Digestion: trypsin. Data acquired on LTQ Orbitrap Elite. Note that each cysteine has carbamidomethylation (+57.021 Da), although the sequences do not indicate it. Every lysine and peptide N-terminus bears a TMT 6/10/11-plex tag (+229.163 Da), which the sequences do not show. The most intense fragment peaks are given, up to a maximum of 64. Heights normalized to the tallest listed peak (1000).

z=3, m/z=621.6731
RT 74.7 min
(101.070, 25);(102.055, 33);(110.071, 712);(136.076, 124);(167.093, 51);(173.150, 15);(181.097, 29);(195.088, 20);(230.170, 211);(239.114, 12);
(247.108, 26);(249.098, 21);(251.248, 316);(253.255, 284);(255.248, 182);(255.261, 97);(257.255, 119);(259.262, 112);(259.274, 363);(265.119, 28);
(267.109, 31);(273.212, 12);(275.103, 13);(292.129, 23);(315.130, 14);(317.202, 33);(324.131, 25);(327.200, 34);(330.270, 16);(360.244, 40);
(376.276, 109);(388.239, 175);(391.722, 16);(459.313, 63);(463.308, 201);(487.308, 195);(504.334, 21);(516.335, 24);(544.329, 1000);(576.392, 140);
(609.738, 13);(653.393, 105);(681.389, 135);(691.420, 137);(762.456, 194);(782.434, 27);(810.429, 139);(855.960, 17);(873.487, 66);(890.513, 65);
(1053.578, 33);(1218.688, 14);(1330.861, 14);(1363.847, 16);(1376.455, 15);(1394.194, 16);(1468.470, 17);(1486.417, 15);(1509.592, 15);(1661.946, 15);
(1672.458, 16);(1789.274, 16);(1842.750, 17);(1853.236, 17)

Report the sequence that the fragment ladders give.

In neutral form, the 3+ precursor at m/z 621.6731 has a mass of 1861.997 Da.

The y ladder begins at 19.018 (water plus a proton) and is read from the C-terminus:
y1 376.276: +357.258 = K(+229.16)
y2 463.308: +87.032 = S
y3 576.392: +113.084 = L/I
y4 691.420: +115.028 = D
y5 762.456: +71.036 = A
y6 890.513: +128.057 = Q
y7 1053.578: +163.065 = Y
End of the y ladder to MH+: 809.43 = a stretch that the mass alone does not identify

b ions: N-terminus first, starting mass one proton (1.007):
b1 317.202: +316.195 = S with the terminal +229.16
b2 388.239: +71.037 = A
b3 487.308: +99.069 = V
b4 544.329: +57.021 = G
b5 681.389: +137.060 = H
b6 810.429: +129.040 = E

Sequence matched: SAVGHEYQADLSK (theoretical mass 1861.994 Da). The masses do not tell L from I, so that choice is not read from the ladders.

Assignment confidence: 99%
Interpreted peaks: b4 (544.329) | imm(H) (110.071) | whole tag (230.170) | y2 (463.308) | b3 (487.308) | y5 (762.456) | b2 (388.239) | y3 (576.392) | b6 (810.429) | y4 (691.420) | b5 (681.389) | imm(Y) (136.076) | y1 (376.276) | a5 (653.393) | y6-NH3 (873.487) | y6 (890.513) | a3 (459.313) | internal GH-CO (167.093) | a2 (360.244) | b1 (317.202) | imm(E) (102.055) | y7 (1053.578) | internal HE (267.109) | a6 (782.434) | internal GHE (324.131) | imm(Q) (101.070) | a4 (516.335) | internal YQ (292.129) | internal HE-H2O (249.098) | internal GH (195.088) | internal QAD (315.130) | internal HE-CO (239.114)